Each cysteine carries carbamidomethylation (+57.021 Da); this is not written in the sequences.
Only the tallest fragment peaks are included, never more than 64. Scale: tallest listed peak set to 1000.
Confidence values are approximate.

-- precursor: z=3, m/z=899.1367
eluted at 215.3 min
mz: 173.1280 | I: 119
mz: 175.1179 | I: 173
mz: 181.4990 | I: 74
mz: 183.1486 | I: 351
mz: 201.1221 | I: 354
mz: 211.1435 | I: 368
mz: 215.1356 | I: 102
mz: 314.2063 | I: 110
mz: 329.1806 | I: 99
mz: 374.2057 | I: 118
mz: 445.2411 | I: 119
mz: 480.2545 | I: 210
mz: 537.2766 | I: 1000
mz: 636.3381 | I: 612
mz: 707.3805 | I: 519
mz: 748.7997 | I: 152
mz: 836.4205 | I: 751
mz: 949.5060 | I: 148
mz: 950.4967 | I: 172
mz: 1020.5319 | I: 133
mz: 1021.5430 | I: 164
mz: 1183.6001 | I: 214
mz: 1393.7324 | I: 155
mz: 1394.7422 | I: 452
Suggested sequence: SLIWTLNMELTPIYAIEAVGSFAR [high, 90%]
Formula: C125H195N29O35S; Theoretical neutral mass: 2694.4091 Da; Mass error: -7.7 ppm; Share of listed intensity explained: 87%; Cleavages seen: 12 of 23; Neutral mass: 2694.388 Da; Stretches of unproven order: S1-L2, W4-T11, P12-I13, S21-A23
What each peak is:
mz: 173.1280 | I: 119 | id: a2
mz: 175.1179 | I: 173 | id: y1
mz: 181.4990 | I: 74 | id: ?
mz: 183.1486 | I: 351 | id: internal-PI-CO
mz: 201.1221 | I: 354 | id: b2
mz: 211.1435 | I: 368 | id: internal-PI
mz: 215.1356 | I: 102 | id: internal-TL
mz: 314.2063 | I: 110 | id: b3
mz: 329.1806 | I: 99 | id: internal-TLN
mz: 374.2057 | I: 118 | id: internal-PIY
mz: 445.2411 | I: 119 | id: internal-PIYA
mz: 480.2545 | I: 210 | id: y4
mz: 537.2766 | I: 1000 | id: y5
mz: 636.3381 | I: 612 | id: y6
mz: 707.3805 | I: 519 | id: y7
mz: 748.7997 | I: 152 | id: ?
mz: 836.4205 | I: 751 | id: y8
mz: 949.5060 | I: 148 | id: y9
mz: 950.4967 | I: 172 | id: ?
mz: 1020.5319 | I: 133 | id: y10
mz: 1021.5430 | I: 164 | id: y10 iso1
mz: 1183.6001 | I: 214 | id: y11
mz: 1393.7324 | I: 155 | id: y13
mz: 1394.7422 | I: 452 | id: ?

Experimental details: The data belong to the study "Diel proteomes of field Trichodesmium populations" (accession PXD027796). Recorded for this sample: organism: Trichodesmium; material: colonies of mixed morphology; setting: open ocean surface, subtropical Atlantic; extract: SDS protein extract, tryptic digest. The sample was digested using trypsin. Instrument: Q Exactive HF.